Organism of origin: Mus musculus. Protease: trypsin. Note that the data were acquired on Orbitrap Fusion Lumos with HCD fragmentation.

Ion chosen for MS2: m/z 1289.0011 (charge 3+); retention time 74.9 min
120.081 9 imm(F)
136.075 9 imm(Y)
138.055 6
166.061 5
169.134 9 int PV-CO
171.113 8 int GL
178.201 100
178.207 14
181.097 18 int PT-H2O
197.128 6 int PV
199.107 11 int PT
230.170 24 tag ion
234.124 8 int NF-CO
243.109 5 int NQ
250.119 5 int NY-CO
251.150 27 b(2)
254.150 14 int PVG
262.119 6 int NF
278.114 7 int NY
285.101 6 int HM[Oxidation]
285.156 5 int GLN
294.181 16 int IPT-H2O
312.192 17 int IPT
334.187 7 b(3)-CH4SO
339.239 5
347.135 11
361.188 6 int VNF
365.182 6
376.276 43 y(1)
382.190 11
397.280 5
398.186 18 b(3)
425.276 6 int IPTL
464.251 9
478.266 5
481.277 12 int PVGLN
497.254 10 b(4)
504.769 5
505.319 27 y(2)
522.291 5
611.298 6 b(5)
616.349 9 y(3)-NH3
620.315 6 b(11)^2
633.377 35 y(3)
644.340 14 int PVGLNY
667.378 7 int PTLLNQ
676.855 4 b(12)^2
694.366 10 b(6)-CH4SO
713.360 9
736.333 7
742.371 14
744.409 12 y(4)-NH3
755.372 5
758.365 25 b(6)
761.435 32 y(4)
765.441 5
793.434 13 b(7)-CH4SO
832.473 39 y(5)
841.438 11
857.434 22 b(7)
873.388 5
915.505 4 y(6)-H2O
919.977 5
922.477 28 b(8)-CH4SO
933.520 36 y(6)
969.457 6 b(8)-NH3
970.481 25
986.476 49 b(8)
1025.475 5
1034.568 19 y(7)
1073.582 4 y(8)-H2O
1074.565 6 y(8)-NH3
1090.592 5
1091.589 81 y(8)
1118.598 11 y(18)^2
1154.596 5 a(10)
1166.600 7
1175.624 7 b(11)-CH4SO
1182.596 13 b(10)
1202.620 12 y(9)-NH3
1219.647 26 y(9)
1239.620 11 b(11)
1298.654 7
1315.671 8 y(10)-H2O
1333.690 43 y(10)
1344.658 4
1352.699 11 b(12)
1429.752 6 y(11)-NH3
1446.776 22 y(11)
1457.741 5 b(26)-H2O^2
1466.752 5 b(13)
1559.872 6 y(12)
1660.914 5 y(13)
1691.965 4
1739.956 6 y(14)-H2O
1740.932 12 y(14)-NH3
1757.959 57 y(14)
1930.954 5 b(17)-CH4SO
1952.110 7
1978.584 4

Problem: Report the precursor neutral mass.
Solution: 3863.981 Da, the result of (m/z minus 1.00728) times 3.

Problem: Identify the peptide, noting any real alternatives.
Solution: LHM[Oxidation]VNFVEPVGLNYSMFIPTLLNQGTTAQQEK[TMT6plex], 99%

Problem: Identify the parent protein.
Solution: Peroxisomal acyl-coenzyme A oxidase 1 (Acox1, Q9R0H0), residues 91 to 122.

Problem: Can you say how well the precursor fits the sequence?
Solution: A theoretical m/z of 1289.0004 puts the error at +0.6 ppm.

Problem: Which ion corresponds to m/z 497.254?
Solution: At m/z 497.254: b(4), corresponding to the first 4 residues (LHMV), charge 1+.